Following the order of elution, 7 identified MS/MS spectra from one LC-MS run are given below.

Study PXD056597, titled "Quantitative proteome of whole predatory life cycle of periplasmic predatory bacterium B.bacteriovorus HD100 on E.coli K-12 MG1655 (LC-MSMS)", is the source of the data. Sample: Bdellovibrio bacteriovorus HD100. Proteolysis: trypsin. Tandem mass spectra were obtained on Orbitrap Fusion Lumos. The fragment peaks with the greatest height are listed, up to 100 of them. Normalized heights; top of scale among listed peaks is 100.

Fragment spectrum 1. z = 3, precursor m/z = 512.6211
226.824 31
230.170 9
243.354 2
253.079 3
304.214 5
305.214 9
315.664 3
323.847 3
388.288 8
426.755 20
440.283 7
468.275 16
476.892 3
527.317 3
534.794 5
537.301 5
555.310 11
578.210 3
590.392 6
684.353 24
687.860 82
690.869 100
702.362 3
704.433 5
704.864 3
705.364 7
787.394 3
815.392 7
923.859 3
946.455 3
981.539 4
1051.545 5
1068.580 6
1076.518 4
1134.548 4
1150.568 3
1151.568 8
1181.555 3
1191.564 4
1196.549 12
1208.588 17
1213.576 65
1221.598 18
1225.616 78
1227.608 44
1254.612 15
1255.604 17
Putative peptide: [TMTpro]-YSEMNK[TMTpro]R
Assignment confidence: confident
Explained peaks: 304.21 y2(2+); 305.21 whole tag; 426.76 y4(2+); 440.28 a1; 468.28 b1; 527.32 a2; 534.79 y6(2+); 537.30 b2-H2O; 555.31 b2; 590.39 y2-NH3; 684.35 b3; 704.43 y3-NH3; 787.39 a4; 815.39 b4; 981.54 y5; 1051.55 y6-NH3; 1068.58 y6

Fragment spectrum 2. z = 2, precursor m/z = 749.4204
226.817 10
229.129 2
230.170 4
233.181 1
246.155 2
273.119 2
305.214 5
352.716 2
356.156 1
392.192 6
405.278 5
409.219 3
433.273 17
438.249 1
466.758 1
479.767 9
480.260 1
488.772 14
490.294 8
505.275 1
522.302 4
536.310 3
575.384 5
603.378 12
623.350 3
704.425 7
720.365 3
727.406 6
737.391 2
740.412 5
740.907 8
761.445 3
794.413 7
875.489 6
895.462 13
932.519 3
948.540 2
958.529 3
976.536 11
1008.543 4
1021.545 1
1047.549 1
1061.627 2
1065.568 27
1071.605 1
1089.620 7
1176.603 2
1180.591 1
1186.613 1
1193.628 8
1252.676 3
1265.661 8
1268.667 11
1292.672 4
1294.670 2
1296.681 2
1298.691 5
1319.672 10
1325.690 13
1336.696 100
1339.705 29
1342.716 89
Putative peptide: [TMTpro]-QGITGNTLYAR
Assignment confidence: confident
Explained peaks: 229.13 y2-NH3; 246.16 y2; 273.12 int(TGN); 305.21 whole tag; 392.19 y3-NH3; 405.28 a1; 409.22 y3; 433.27 b1; 490.29 b2; 505.28 y4-NH3; 522.30 y4; 575.38 a3; 603.38 b3; 623.35 y5; 704.43 b4; 720.37 y6-NH3; 737.39 y6; 740.41 prec-H2O(2+); 740.91 prec-NH3(2+); 761.45 b5; 794.41 y7; 875.49 b6; 895.46 y8; 948.54 a7; 958.53 b7-H2O; 976.54 b7; 1008.54 y9; 1047.55 y10-H2O; 1061.63 a8; 1065.57 y10; 1071.61 b8-H2O; 1089.62 b8; 1252.68 b9

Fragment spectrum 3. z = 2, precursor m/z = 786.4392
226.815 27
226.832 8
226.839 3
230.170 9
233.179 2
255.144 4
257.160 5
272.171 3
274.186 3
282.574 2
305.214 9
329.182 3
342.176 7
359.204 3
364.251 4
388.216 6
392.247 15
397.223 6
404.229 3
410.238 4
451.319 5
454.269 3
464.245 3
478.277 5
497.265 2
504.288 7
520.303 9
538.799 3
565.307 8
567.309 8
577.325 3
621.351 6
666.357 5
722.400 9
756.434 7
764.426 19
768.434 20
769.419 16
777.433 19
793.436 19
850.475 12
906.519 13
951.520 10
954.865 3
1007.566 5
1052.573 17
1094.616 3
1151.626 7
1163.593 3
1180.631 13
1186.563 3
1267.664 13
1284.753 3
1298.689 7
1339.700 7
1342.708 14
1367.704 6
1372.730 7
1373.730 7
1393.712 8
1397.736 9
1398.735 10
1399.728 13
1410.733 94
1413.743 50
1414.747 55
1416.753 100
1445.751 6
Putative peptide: [TMTpro]-SQTTALTSGFVR
Assignment confidence: confident
Explained peaks: 257.16 y2-NH3; 274.19 y2; 305.21 whole tag; 364.25 a1; 392.25 b1; 404.23 y3-NH3; 478.28 y4; 520.30 b2; 565.31 y5; 621.35 b3; 666.36 y6; 722.40 b4; 777.43 prec-H2O(2+); 793.44 b5; 850.48 y8; 906.52 b6; 951.52 y9; 1007.57 b7; 1052.57 y10; 1151.63 b9; 1163.59 y11-NH3; 1180.63 y11; 1298.69 b10

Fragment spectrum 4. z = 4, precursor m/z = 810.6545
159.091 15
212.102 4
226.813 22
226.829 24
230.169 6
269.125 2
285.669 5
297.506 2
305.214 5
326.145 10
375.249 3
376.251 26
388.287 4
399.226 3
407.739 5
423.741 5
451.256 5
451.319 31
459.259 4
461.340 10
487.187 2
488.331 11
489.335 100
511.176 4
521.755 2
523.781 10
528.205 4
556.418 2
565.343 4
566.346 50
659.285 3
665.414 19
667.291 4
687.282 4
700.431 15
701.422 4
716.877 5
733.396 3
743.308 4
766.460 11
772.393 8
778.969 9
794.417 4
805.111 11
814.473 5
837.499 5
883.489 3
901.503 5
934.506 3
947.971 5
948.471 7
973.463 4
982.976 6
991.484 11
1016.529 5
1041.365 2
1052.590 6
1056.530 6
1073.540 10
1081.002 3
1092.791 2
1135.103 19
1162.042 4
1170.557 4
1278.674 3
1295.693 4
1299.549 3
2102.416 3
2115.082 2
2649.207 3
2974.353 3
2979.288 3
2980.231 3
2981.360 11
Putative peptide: [TMTpro]-AIPNNSNGWSGQNYHGWTNATVDK[TMTpro]
Assignment confidence: confident
Explained peaks: 159.09 immonium W; 212.10 int(PN); 305.21 whole tag; 326.15 int(PNN); 376.25 b1; 451.32 y1; 461.34 a2; 489.34 b2; 566.35 y2; 665.41 y3; 700.43 b4; 716.88 y10(2+); 766.46 y4; 814.47 b5; 837.50 y5; 883.49 b6-H2O; 901.50 b6; 934.51 y6-NH3; 947.97 y14(2+); 948.47 y14(2+) M+1; 982.98 y15-NH3(2+); 991.48 y15(2+); 1052.59 y7; 1278.67 y9-NH3; 1295.69 y9

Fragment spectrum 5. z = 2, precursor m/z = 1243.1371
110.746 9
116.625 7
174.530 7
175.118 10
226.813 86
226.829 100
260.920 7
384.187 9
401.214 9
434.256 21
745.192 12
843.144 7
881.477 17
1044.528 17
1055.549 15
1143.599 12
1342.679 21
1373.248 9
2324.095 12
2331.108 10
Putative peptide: [TMTpro]-EYGLNYVTWSSPVQGVPER
Assignment confidence: fairly confident
Explained peaks: 175.12 y1; 384.19 y3-NH3; 401.21 y3; 434.26 b1; 881.48 b5; 1044.53 b6; 1055.55 y10; 1143.60 b7; 1342.68 y12

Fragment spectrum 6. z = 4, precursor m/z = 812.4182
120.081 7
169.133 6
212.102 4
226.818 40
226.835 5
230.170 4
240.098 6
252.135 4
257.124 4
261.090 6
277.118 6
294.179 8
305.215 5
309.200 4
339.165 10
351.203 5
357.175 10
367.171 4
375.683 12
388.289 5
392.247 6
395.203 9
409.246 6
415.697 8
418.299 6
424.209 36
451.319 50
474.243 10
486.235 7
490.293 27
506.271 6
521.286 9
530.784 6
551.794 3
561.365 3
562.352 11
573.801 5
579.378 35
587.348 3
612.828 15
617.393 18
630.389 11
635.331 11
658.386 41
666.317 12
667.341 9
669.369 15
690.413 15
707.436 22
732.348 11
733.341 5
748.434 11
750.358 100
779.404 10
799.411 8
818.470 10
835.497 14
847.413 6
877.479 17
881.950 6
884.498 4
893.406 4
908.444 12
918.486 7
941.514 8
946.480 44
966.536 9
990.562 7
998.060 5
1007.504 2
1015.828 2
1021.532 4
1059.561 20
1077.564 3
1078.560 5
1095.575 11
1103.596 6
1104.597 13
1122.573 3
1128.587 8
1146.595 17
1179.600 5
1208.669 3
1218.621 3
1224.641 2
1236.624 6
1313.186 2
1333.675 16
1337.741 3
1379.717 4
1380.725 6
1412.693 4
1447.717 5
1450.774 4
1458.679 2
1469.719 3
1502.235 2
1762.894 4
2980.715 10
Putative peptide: [TMTpro]-SENDPVLSPTASFFAGNIEMQQQK[TMTpro]
Assignment confidence: confident
Explained peaks: 120.08 immonium F; 257.12 int(QQ); 261.09 int(EM); 305.22 whole tag; 339.17 int(NIE-H2O); 357.18 int(NIE); 392.25 b1; 451.32 y1; 521.29 b2; 561.37 y2-H2O; 562.35 y2-NH3; 579.38 y2; 635.33 b3; 690.41 y3-NH3; 707.44 y3; 732.35 b4-H2O; 750.36 b4; 799.41 y11(2+); 818.47 y4-NH3; 835.50 y4; 847.41 b5; 918.49 a6; 946.48 b6; 966.54 y5; 1059.56 b7; 1077.56 y6-H2O; 1078.56 y6-NH3; 1095.58 y6; 1128.59 b8-H2O; 1146.60 b8; 1208.67 y7; 1379.72 y9; 1380.73 y9 M+1; 1450.77 y10
Apparently also in the isolation window: [TMTpro]-LAQMEINPGGTLELGVDYGR (3+, m/z 813.09): 395.20 y3; 617.39 b3; 666.32 y6; 748.43 b4; 779.40 y7; 877.48 b5; 908.44 y8; 990.56 b6; 1021.53 y9; 1104.60 b7; 1122.57 y10; 1179.60 y11; 1236.62 y12; 1333.68 y13; 1447.72 y14

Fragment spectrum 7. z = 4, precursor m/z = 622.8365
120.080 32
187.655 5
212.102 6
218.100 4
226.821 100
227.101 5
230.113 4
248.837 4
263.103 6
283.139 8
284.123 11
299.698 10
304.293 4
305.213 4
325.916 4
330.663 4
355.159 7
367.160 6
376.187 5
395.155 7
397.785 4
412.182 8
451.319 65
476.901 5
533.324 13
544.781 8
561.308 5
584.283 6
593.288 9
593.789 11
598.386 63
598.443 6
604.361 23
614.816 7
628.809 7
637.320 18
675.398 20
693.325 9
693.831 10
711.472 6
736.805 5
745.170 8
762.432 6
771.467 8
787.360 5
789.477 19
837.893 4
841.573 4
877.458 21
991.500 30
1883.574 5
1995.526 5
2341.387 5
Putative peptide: [TMTpro]-LDAASDNPNAELFDIFK[TMTpro]
Assignment confidence: confident
Explained peaks: 120.08 immonium F; 212.10 int(NP); 230.11 int(AAS); 263.10 int(FD); 283.14 int(PNA); 299.70 y2(2+); 305.21 whole tag; 376.19 int(LFD); 412.18 int(PNAE); 451.32 y1; 533.32 b2; 598.39 y2; 604.36 b3; 675.40 b4; 711.47 y3; 762.43 b5; 877.46 b6; 991.50 b7